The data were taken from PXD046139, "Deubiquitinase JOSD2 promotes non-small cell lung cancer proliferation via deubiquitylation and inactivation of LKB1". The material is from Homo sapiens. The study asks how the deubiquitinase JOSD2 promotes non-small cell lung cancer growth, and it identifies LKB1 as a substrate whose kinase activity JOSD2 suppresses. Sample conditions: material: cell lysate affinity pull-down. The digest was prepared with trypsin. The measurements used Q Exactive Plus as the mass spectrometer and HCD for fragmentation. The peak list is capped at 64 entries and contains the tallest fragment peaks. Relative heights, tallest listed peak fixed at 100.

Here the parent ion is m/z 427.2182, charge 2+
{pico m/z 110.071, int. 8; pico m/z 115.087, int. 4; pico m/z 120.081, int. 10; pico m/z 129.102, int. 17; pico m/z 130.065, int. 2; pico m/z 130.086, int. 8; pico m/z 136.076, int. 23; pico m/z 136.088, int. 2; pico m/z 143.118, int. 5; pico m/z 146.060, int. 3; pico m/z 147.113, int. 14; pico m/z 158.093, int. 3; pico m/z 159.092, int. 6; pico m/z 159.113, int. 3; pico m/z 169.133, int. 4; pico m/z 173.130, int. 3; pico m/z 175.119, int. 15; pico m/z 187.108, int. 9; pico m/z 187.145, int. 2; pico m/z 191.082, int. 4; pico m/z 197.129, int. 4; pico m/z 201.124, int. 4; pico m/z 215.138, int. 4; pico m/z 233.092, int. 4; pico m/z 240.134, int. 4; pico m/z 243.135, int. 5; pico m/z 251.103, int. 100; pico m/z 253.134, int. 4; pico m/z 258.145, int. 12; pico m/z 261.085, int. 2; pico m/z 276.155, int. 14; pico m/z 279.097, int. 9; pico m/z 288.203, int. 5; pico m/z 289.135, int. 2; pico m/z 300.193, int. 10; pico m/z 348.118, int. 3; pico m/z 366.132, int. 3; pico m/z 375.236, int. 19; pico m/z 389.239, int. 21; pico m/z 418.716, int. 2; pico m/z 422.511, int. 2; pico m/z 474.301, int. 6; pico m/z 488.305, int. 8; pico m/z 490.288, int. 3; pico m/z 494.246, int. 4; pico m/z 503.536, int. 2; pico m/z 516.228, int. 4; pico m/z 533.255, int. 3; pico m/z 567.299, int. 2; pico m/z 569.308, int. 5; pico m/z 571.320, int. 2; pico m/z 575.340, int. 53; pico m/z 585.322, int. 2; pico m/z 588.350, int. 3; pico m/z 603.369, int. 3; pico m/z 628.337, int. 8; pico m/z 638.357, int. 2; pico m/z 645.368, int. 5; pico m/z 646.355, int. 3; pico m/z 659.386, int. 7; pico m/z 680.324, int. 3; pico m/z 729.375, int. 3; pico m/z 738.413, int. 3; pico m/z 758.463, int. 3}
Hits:
* DYSVLEK (0.99)
Modifications: none; Calculated mass: 852.4229 Da; Error: -1.2 ppm; Matched intensity: 61%; Bond coverage: 5 of 6; Species: Homo sapiens; Observed mass: 852.422 Da
Fragment assignments:
* 251.103 = a2
* 575.340 = y5
* 136.076 = imm Y
* 389.239 = y3
* 129.102 = y1-H2O
* 147.113 = y1
* 276.155 = y2
* 258.145 = y2-H2O
* 300.193 = int SVL
* 187.108 = int SV
* 279.097 = b2
* 488.305 = y4
* 130.086 = y1-NH3
* 243.135 = int LE
* 215.138 = int LE-CO
* 348.118 = b3-H2O
* 159.113 = int SV-CO
* 366.132 = b3
* 261.085 = b2-H2O